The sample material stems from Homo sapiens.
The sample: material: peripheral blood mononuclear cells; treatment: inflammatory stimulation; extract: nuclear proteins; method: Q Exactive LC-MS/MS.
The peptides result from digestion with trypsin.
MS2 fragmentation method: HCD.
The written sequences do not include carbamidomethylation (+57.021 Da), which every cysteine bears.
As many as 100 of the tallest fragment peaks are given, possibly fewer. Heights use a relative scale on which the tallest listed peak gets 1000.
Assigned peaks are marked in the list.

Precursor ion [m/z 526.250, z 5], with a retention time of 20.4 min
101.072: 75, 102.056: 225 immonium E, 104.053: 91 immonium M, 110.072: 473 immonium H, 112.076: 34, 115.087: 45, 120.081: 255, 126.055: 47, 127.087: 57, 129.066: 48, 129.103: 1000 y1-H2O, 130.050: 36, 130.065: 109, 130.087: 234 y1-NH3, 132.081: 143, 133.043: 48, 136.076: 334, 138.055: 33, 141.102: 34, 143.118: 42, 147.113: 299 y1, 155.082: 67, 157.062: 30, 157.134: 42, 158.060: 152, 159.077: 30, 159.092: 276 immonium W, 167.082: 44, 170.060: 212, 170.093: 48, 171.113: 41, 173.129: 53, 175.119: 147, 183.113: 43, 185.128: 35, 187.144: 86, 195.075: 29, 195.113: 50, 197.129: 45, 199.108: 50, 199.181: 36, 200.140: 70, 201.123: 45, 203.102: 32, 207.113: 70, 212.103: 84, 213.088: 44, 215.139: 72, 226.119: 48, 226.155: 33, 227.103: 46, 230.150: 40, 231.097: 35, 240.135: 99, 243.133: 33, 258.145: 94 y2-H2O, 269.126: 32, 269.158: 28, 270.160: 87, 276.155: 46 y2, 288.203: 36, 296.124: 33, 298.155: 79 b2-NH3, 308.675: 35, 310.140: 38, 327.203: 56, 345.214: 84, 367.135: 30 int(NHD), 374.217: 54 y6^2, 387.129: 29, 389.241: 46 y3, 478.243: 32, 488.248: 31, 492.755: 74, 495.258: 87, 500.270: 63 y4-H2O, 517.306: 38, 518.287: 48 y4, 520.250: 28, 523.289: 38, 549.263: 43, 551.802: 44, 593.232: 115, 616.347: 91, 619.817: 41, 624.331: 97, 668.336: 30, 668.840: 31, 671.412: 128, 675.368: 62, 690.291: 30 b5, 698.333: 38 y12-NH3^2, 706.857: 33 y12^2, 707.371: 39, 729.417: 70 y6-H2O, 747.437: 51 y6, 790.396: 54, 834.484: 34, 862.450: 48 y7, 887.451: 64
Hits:
* WKN(deam)MEKEHMDAINHDTKELEK [high]
Elemental formula: C112H175N31O38S2
Matched intensity: 40%
Cleavages seen: 8 of 20
Source protein: Structural maintenance of chromosomes protein 3 (SMC3, Q9UQE7)
Measured neutral mass: 2626.214 Da